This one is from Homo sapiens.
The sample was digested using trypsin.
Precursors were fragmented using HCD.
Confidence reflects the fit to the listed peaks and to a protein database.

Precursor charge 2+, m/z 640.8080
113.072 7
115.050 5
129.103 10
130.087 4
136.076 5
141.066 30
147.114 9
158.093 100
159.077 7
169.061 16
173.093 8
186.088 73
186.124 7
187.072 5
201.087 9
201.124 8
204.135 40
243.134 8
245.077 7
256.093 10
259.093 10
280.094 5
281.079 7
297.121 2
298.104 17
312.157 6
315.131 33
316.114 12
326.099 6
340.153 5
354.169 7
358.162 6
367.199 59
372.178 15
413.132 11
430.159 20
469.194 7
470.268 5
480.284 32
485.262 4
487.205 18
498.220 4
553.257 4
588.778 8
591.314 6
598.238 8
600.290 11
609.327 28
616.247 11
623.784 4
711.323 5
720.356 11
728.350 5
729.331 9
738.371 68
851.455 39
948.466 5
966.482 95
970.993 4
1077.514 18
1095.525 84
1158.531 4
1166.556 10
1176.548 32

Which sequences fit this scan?
  NAEDIEQ(deam)LYGK, probability 0.99

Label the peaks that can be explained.
y1-H2O	129.103
y1-NH3	130.087
imm Y	136.076
y1	147.114
a2	158.093
b2-NH3	169.061
int AE-CO	173.093
b2	186.088
y2-H2O	186.124
int AE	201.087
y2	204.135
int IE	243.134
int ED	245.077
int EQ(deam)	259.093
b3-H2O	297.121
b3-NH3	298.104
b3	315.131
int AED	316.114
int EDI-H2O	340.153
int IEQ(deam)-H2O	354.169
int EDI	358.162
y3	367.199
int IEQ(deam)	372.178
b4-NH3	413.132
b4	430.159
y4	480.284
int IEQ(deam)L	485.262
int EDIE	487.205
y5	609.327
y6-H2O	720.356
y6	738.371
y7	851.455
y8-H2O	948.466
y8	966.482
y9-H2O	1077.514
y9	1095.525
y10	1166.556

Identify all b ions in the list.
b2, b3 and b4.

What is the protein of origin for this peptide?
tRNA-splicing endonuclease subunit Sen2 (TSEN2, Q8NCE0), residues 53 to 63.

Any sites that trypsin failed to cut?
Missed sites: 0.

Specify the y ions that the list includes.
y1, y2, y3, y4, y5, y6, y7, y8, y9 and y10.